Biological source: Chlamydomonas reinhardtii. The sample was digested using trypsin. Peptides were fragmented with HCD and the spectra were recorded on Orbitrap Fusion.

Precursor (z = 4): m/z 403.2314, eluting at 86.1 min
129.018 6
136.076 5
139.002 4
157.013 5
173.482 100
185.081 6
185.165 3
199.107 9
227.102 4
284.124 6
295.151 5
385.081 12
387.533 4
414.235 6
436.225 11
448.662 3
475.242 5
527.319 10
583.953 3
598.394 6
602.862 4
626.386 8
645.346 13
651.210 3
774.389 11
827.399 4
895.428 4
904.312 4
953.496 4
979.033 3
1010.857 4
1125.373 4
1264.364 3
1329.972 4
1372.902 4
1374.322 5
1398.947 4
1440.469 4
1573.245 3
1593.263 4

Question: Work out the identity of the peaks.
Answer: {"y3": 475.242, "y5": 645.346, "y6": 774.389, "y7++": 436.225, "b4": 414.235, "b5": 527.319, "b6": 626.386, "y2-NH3": 295.151, "b3-NH3": 284.124, "b4-NH3++": 199.107, "a6": 598.394, "Y immonium": 136.076}

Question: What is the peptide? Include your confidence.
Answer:
- KGDLLVLPEGIYHR | firm, 99%

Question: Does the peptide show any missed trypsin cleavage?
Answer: 1; cleavage was missed after K1.

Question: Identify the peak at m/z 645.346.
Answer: You are looking at y5 at m/z 645.346, which corresponds to the last 5 residues (GIYHR), charge 1+.

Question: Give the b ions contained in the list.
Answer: b4, b5 and b6.